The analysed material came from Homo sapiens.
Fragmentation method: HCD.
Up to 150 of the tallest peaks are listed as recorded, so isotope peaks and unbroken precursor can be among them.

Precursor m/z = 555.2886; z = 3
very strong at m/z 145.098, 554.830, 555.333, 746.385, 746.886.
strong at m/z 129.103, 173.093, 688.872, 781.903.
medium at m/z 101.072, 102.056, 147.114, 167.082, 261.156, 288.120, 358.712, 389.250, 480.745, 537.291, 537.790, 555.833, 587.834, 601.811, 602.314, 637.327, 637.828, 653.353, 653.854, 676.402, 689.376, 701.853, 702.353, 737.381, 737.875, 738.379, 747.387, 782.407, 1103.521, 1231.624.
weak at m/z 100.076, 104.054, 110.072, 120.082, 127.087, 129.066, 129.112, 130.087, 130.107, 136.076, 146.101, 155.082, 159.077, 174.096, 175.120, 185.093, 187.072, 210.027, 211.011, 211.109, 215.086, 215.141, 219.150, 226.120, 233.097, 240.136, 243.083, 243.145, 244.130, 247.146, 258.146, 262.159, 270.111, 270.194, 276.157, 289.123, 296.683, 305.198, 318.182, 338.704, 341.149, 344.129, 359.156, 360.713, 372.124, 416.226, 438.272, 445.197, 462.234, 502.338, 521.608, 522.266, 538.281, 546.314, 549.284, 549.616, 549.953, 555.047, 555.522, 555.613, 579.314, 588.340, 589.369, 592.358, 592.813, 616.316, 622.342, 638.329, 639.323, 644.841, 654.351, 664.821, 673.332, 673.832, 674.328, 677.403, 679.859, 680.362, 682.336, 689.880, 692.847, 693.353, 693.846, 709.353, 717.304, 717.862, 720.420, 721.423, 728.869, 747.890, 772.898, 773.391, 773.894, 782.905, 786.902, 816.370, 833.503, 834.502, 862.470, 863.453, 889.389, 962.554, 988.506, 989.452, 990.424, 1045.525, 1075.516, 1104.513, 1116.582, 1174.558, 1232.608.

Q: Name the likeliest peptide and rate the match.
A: TADAMNREVSSLKNK - 0.99

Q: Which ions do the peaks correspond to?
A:
* 147.114 = y1
* 261.156 = y2
* 389.250 = y3
* 502.338 = y4
* 589.369 = y5
* 676.402 = y6
* 338.704 = y6^2+
* 587.834 = y10^2+
* 653.353 = y11^2+
* 688.872 = y12^2+
* 746.385 = y13^2+
* 781.903 = y14^2+
* 521.608 = y14^3+
* 173.093 = b2
* 288.120 = b3
* 359.156 = b4
* 889.389 = b8
* 445.197 = b8^2+
* 129.103 = y1-H2O
* 130.087 = y1-NH3
* 243.145 = y2-H2O
* 244.130 = y2-NH3
* 579.314 = y10-NH3^2+
* 644.841 = y11-NH3^2+
* 680.362 = y12-NH3^2+
* 737.381 = y13-H2O^2+
* 737.875 = y13-NH3^2+
* 772.898 = y14-H2O^2+
* 773.391 = y14-NH3^2+
* 155.082 = b2-H2O
* 270.111 = b3-H2O
* 341.149 = b4-H2O
* 693.353 = b13-H2O^2+
* 145.098 = a2
* 549.284 = precursor-H2O^3+
* 159.077 = int. AD-CO
* 187.072 = int. AD
* 102.056 = imm E
* 104.054 = imm M
* 130.107 = y1-H2O 13C
* 146.101 = a2 13C
* 174.096 = b2 13C
* 262.159 = y2 13C
* 289.123 = b3 13C
* 549.616 = precursor-H2O^3+ 13C
* 549.953 = precursor-H2O^3+ 13C2
* 588.340 = y10^2+ 13C
* 653.854 = y11^2+ 13C
* 654.351 = y11^2+ 13C2
* 677.403 = y6 13C
* 689.376 = y12^2+ 13C
* 689.880 = y12^2+ 13C2
* 738.379 = y13-NH3^2+ 13C
* 746.886 = y13^2+ 13C
* 747.387 = y13^2+ 13C2
* 747.890 = y13^2+ 13C3
* 773.894 = y14-NH3^2+ 13C
* 782.407 = y14^2+ 13C
* 782.905 = y14^2+ 13C2